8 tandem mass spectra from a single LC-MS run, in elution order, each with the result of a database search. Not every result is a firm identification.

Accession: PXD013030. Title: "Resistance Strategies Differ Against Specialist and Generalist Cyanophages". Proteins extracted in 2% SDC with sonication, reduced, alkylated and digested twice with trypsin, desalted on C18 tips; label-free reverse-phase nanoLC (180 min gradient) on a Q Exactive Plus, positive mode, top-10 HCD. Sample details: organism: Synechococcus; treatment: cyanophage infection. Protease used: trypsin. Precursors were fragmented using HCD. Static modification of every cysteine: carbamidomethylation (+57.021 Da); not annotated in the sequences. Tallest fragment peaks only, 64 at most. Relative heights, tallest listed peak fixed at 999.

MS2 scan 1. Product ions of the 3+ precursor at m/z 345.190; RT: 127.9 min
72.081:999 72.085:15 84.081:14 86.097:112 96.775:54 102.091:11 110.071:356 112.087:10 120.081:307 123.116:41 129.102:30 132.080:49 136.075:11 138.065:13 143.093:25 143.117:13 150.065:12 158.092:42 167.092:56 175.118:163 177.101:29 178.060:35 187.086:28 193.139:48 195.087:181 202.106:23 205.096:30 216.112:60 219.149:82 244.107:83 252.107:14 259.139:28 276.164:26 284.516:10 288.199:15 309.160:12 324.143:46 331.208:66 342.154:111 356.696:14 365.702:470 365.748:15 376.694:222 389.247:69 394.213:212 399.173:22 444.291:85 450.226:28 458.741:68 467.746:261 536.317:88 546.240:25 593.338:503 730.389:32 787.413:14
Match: VFGHGFLTR
Certainty: near certain, 99%
Theoretical neutral mass: 1032.5505 Da | Intensity explained: 80% | Bond coverage: 8 of 8 | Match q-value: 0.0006
Labelled peaks: 72.081 = imm(V); 593.338 = y5; 365.702 = y6²⁺; 110.071 = imm(H); 120.081 = imm(F); 467.746 = y8²⁺; 394.213 = y7²⁺; 195.087 = internal-GH; 175.118 = y1; 86.097 = imm(L/I); 342.154 = internal-FGH; 536.317 = y4; 219.149 = a2; 389.247 = y3; 458.741 = y8-H2O²⁺; 167.092 = internal-GH-CO; 158.092 = y1-NH3; 730.389 = y6; 205.096 = internal-FG; 177.101 = internal-FG-CO; 259.139 = y2-NH3; 276.164 = y2; 399.173 = internal-FGHG; 356.696 = y6-H2O²⁺; 787.413 = y7; 252.107 = internal-GHG; 112.087 = imm(R-NH3)

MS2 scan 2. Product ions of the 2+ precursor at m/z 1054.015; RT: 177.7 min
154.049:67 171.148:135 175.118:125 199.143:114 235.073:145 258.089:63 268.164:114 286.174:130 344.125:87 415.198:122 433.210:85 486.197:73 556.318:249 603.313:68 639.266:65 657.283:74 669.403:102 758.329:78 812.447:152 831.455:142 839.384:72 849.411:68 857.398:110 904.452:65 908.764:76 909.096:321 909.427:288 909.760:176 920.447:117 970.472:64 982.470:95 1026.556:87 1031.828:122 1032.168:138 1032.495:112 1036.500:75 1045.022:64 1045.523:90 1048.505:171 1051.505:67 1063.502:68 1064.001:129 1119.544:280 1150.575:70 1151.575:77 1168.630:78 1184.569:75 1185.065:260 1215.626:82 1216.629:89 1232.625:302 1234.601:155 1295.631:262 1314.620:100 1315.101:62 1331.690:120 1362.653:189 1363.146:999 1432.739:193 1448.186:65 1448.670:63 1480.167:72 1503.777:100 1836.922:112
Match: AGDGTTTATVLAQAM(ox)VEEGLR
Certainty: near certain, 99%
Theoretical neutral mass: 2106.0263 Da | Intensity explained: 23% | Bond coverage: 10 of 20 | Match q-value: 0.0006
Labelled peaks: 1232.625 = y11; 1119.544 = y10; 1432.739 = y13; 1048.505 = y9; 175.118 = y1; 1331.690 = y12; 920.447 = y8; 857.398 = b10-H2O; 1503.777 = y14; 758.329 = b9-H2O; 1168.630 = y11-CH4SO; 657.283 = b8-H2O; 849.411 = y7; 603.313 = y5; 970.472 = b11-H2O

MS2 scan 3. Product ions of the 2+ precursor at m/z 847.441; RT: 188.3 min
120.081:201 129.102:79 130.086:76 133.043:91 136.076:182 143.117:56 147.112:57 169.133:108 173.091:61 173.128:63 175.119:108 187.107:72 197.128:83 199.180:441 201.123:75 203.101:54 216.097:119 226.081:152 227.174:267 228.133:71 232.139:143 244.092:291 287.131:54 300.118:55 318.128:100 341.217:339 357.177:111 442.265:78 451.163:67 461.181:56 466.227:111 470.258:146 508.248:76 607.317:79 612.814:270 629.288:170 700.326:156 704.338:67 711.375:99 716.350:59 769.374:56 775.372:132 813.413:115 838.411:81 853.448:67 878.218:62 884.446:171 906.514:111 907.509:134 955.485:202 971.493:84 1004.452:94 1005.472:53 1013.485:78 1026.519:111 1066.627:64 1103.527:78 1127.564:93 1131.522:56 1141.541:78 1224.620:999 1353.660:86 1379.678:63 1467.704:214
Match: ILNEPTAAALAYGFDK
Certainty: near certain, 99%
Theoretical neutral mass: 1692.8723 Da | Intensity explained: 65% | Bond coverage: 12 of 15 | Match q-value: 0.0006
Labelled peaks: 1224.620 = y12; 199.180 = a2; 341.217 = b3; 244.092 = internal-NE; 612.814 = y12²⁺; 227.174 = b2; 1467.704 = y14; 955.485 = y9; 120.081 = imm(F); 136.076 = imm(Y); 884.446 = y8; 629.288 = y5; 700.326 = y6; 226.081 = internal-NE-H2O; 470.258 = b4; 216.097 = internal-NE-CO; 813.413 = y7; 1026.519 = y10; 466.227 = y4; 357.177 = internal-LNE; 1127.564 = y11; 1353.660 = y13; 129.102 = y1-H2O; 442.265 = a4; 130.086 = y1-NH3; 228.133 = internal-LN; 173.091 = internal-TA; 147.112 = y1

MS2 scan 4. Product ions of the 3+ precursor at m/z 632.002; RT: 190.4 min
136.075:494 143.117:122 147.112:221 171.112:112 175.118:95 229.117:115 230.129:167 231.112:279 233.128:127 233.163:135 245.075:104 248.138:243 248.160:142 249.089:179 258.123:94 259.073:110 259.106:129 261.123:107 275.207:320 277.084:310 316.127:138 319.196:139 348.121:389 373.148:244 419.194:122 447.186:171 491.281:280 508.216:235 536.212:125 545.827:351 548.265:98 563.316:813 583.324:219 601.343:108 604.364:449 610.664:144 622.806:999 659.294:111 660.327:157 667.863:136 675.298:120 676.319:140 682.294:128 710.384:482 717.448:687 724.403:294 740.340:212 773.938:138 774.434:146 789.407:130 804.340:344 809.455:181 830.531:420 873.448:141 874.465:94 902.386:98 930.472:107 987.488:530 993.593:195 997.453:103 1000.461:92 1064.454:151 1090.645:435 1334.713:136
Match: M(ox)EAVLDEPYILLTDKK
Certainty: near certain, 99%
Theoretical neutral mass: 1892.9805 Da | Intensity explained: 55% | Bond coverage: 13 of 15 | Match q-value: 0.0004
Labelled peaks: 717.448 = y6; 136.075 = imm(Y); 604.364 = y5; 1090.645 = y9; 830.531 = y7; 348.121 = b3; 545.827 = y9²⁺; 804.340 = b7; 275.207 = y2; 277.084 = b2; 724.403 = y12²⁺; 491.281 = y4; 147.112 = y1; 740.340 = b7-CH4SO; 993.593 = y8; 809.455 = y14²⁺; 249.089 = a2; 447.186 = b4; 1064.454 = b9; 774.434 = y13²⁺ 13C; 610.664 = precursor-CH4SO³⁺; 773.938 = y13²⁺; 667.863 = y11²⁺; 1334.713 = y11; 233.128 = internal-PY-CO; 143.117 = internal-AV-CO; 419.194 = a4; 675.298 = b6; 229.117 = internal-LD; 171.112 = internal-AV; 259.073 = b2-H2O; 601.343 = y10-H2O²⁺; 261.123 = internal-PY; 245.075 = internal-DE; 1000.461 = b9-CH4SO

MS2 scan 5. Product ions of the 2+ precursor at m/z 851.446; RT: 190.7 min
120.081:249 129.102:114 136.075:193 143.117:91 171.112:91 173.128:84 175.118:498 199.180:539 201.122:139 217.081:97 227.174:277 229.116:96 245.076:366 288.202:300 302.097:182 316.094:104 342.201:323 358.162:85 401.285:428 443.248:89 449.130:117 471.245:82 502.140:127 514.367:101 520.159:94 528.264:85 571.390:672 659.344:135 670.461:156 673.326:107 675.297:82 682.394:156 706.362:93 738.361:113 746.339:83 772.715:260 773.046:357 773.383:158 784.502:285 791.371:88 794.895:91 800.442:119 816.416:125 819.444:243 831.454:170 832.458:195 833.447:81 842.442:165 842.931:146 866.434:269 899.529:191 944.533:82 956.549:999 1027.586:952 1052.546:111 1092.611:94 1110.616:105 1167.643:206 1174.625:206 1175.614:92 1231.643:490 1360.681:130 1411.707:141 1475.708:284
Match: LLDEGM(ox)AGDNVGLLLR
Certainty: near certain, 99%
Theoretical neutral mass: 1700.8767 Da | Intensity explained: 73% | Bond coverage: 15 of 15 | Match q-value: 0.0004
Labelled peaks: 956.549 = y9; 1027.586 = y10; 571.390 = y5; 199.180 = a2; 175.118 = y1; 1231.643 = y12; 401.285 = y3; 245.076 = internal-DE; 342.201 = b3; 288.202 = y2; 784.502 = y7; 1475.708 = y14; 227.174 = b2; 819.444 = precursor-CH4SO²⁺; 1174.625 = y11; 1167.643 = y12-CH4SO; 899.529 = y8; 302.097 = internal-DEG; 842.442 = precursor-H2O²⁺; 670.461 = y6; 842.931 = precursor-NH3²⁺; 1411.707 = y14-CH4SO; 201.122 = internal-LD-CO; 1360.681 = y13; 449.130 = internal-DEGM(ox); 738.361 = y14²⁺; 1110.616 = y11-CH4SO; 514.367 = y4; 217.081 = internal-DE-CO; 229.116 = internal-LD; 706.362 = y14-CH4SO²⁺; 171.112 = internal-GL; 143.117 = internal-GL-CO; 794.895 = y15²⁺; 443.248 = a4; 358.162 = internal-LDE; 528.264 = b5; 746.339 = b7; 471.245 = b4; 675.297 = b6

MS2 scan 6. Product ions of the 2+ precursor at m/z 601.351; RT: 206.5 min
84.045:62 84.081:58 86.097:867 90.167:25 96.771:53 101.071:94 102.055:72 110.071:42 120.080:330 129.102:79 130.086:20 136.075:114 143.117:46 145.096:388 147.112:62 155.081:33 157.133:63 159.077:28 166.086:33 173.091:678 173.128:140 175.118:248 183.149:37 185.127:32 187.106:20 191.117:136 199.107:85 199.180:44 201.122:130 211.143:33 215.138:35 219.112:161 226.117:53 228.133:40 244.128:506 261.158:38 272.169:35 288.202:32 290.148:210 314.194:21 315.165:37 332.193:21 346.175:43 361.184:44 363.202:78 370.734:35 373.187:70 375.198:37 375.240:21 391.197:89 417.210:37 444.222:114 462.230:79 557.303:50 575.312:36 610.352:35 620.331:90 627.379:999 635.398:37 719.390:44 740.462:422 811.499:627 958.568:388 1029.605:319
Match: TAAFALPLIER
Certainty: toss-up, 50%
Lower-ranked matches: TAAFALPLLER (toss-up, 50%)
Labelled peaks under the best match: 627.379 = y5; 86.097 = imm(L/I); 173.091 = b2; 811.499 = y7; 244.128 = b3; 740.462 = y6; 145.096 = a2; 958.568 = y8; 120.080 = imm(F); 1029.605 = y9; 175.118 = y1; 290.148 = internal-AAF; 219.112 = internal-AF; 191.117 = internal-AF-CO; 444.222 = b5-H2O; 391.197 = b4; 462.230 = b5; 363.202 = a4; 102.055 = imm(E); 373.187 = b4-H2O; 157.133 = internal-AL-CO; 84.045 = imm(E-H2O); 226.117 = b3-H2O; 557.303 = b6-H2O; 361.184 = internal-AAFA; 183.149 = internal-LP-CO; 575.312 = b6; 610.352 = y5-NH3; 370.734 = y6²⁺; 211.143 = internal-LP; 155.081 = b2-H2O; 185.127 = internal-AL; 314.194 = y5²⁺; 332.193 = internal-FAL

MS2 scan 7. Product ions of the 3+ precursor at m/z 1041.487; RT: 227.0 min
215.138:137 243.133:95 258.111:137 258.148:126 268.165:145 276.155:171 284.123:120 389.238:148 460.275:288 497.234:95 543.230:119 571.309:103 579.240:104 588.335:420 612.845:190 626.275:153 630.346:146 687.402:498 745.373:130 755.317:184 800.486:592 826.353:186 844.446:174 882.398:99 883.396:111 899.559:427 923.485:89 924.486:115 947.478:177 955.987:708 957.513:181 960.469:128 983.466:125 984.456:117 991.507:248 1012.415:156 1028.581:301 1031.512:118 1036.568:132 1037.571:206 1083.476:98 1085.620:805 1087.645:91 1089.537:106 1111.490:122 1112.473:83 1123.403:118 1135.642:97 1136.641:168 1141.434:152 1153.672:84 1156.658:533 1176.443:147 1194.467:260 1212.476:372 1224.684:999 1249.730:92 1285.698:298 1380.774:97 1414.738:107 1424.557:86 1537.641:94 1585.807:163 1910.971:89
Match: GM(ox)STSVGDEGGFAPDLGNEEAGEVLVQAIEK
Certainty: near certain, 99%
Theoretical neutral mass: 3121.4398 Da | Intensity explained: 58% | Bond coverage: 16 of 30 | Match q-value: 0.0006
Labelled peaks: 1085.620 = y10; 955.987 = y18²⁺; 800.486 = y7; 1156.658 = y11; 687.402 = y6; 899.559 = y8; 588.335 = y5; 1212.476 = b13; 1285.698 = y12; 460.275 = y4; 1194.467 = b13-H2O; 991.507 = y19²⁺; 947.478 = y18-NH3²⁺; 276.155 = y2; 1585.807 = y15; 626.275 = internal-PDLGNE; 1141.434 = b12; 389.238 = y3; 215.138 = internal-IE-CO; 258.148 = y2-H2O; 284.123 = internal-APD; 1414.738 = y13; 579.240 = b6; 571.309 = y5-NH3; 243.133 = internal-IE; 497.234 = internal-PDLGN; 1537.641 = b16; 1910.971 = y18; 1424.557 = b15

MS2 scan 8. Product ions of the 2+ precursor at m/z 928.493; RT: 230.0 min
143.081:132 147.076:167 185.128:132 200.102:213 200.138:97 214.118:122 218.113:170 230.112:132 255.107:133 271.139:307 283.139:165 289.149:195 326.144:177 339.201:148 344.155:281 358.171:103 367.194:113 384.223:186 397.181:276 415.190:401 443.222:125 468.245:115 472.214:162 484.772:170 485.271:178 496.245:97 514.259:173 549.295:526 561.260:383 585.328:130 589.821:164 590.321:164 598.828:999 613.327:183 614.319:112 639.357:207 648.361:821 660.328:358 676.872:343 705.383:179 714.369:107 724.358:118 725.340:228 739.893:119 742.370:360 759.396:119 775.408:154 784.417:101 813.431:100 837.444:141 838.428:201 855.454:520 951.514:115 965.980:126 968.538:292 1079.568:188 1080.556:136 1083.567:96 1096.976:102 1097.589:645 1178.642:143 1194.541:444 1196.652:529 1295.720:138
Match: QAAITQEILEVVGGSAAAGA
Certainty: near certain, 99%
Theoretical neutral mass: 1854.9687 Da | Intensity explained: 48% | Bond coverage: 14 of 19 | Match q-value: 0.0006
Labelled peaks: 1097.589 = b10; 1196.652 = b11; 855.454 = b8; 561.260 = y8; 742.370 = b7; 660.328 = y9; 271.139 = b3; 968.538 = b9; 725.340 = b7-NH3; 200.102 = b2; 838.428 = b8-NH3; 289.149 = y4; 1079.568 = b10-H2O; 384.223 = b4; 613.327 = b6; 485.271 = b5; 218.113 = y3; 147.076 = y2; 1178.642 = b11-H2O; 837.444 = b8-H2O; 1295.720 = b12; 1080.556 = b10-NH3; 230.112 = internal-TQ; 185.128 = internal-AI; 143.081 = internal-AA; 214.118 = internal-VGG; 759.396 = y10; 724.358 = b7-H2O; 951.514 = b9-NH3; 468.245 = b5-NH3; 367.194 = b4-NH3